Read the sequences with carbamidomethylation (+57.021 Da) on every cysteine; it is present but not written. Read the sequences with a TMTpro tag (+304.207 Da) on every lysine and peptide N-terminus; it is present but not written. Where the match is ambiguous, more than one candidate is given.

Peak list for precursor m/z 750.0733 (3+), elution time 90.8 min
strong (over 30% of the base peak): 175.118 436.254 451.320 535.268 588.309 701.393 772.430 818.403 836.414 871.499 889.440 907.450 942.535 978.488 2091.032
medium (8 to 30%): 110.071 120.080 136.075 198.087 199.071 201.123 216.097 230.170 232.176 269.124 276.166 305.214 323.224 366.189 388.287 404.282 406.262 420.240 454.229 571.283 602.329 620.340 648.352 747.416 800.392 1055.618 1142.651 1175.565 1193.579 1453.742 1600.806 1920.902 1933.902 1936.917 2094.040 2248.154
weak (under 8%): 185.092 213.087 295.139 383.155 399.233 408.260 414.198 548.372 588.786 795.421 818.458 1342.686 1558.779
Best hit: MPSESAAQSLAVALPSQTR
Probability correct: 0.90
Mods: only the fixed ones
Explained intensity: 64%
Cleavages seen: 14 of 18
Protein: Pleiotropic regulator 1 (Plrg1, Q922V4)
Observed mass: 2247.198 Da
Order taken from the database: P2-S3, E4-S5, P15-Q17
Peak assignments: y1 = 175.118, internal PS = 185.092, internal QS-H2O = 198.087, internal SL = 201.123, internal QS = 216.097, y2 = 276.166, tag ion = 305.214, a1 = 408.260, internal PSQT = 414.198, b1 = 436.254, y5-NH3 = 571.283, y5 = 588.309, b3-H2O = 602.329, b3 = 620.340, y6 = 701.393, y7 = 772.430, b5-H2O = 818.403, b5 = 836.414, y8 = 871.499, b6-H2O = 889.440, b6 = 907.450, y9 = 942.535, b7 = 978.488, y10 = 1055.618, y11 = 1142.651, b9-H2O = 1175.565, b9 = 1193.579

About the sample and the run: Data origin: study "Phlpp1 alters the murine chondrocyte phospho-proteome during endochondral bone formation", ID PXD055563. Sample: Mus musculus. The sample: material: chondrocytes; extract: total protein (unenriched); fraction: 05. Proteolytic enzyme: trypsin. These spectra were measured on Orbitrap Fusion Lumos.